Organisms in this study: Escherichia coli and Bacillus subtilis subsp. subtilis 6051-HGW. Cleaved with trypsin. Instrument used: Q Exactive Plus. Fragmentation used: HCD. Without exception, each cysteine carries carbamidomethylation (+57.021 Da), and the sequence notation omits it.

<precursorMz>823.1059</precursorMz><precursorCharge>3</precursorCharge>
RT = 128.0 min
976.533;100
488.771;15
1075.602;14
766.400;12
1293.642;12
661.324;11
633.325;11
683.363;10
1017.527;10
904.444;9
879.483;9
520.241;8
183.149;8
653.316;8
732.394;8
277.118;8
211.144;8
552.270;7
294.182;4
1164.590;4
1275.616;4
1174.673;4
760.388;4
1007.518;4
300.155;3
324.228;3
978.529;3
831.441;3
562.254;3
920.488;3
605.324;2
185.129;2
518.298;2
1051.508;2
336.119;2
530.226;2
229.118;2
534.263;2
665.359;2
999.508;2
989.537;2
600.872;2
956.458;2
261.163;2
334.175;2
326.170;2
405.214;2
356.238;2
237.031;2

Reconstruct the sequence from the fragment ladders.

Charge 3+ and m/z 823.1059 put the neutral mass of the precursor at 2466.296 Da.

In the y series, reading runs from the C-terminus and begins at water plus a proton (19.018):
y2 294.182: +275.164 = a gap that could be F + K
y4 552.270: +258.088 = a gap consistent with E + E
y5 653.316: +101.046 = T
y6 766.400: +113.084 = L/I
y7 879.483: +113.083 = L/I
y8 976.533: +97.050 = P
y9 1075.602: +99.069 = V
y10 1174.673: +99.071 = V
Remaining mass between the last y ion and MH+: 1292.63 = an unread stretch

The b ladder begins at 1.007 (a proton) and is read from the N-terminus:
b2 185.129: +184.122 = a gap that could be A + L/I
b3 300.155: +115.026 = D
b5 520.241: +220.086 = a gap that could be G + Y
b6 633.325: +113.084 = L/I
b7 732.394: +99.069 = V
b9 904.444: +172.050 = a gap that could be D + G
b10 1017.527: +113.083 = L/I
b11 1164.590: +147.063 = F
b12 1293.642: +129.052 = E

These steps get as far as <184.122>D<220.086>LV<172.050>LFEVVPLLT<258.088><275.164>, leaving the gaps open. Mass does not tell L from I, so L stands for either.

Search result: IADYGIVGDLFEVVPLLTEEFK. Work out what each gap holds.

The gap of 184.122 is IA, calculated 184.121.
The gap of 220.086 is YG, calculated 220.085.
The gap of 172.050 is GD, calculated 172.048.
The gap of 258.088 is EE, calculated 258.085.
The gap of 275.164 is FK, calculated 275.163.
The whole peptide comes to 2466.293 Da, against 2466.296 measured.

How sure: almost certain, 99%
Fragment ions: {"internal PL-CO": 183.149, "b2": 185.129, "internal PL": 211.144, "internal DL": 229.118, "internal LF": 261.163, "internal FE": 277.118, "y2": 294.182, "b3": 300.155, "internal PLL": 324.228, "internal YGI": 334.175, "internal DYG": 336.119, "y3-H2O": 405.214, "y8++": 488.771, "b5": 520.241, "y4-H2O": 534.263, "y4": 552.270, "b6": 633.325, "y5": 653.316, "internal PLLTEE": 683.363, "b7": 732.394, "y6": 766.400, "y14-NH3++": 831.441, "y7": 879.483, "b9": 904.444, "y8": 976.533, "a10": 989.537, "b10-H2O": 999.508, "b10": 1017.527, "y9": 1075.602, "b11": 1164.590, "y10": 1174.673, "b12-H2O": 1275.616, "b12": 1293.642}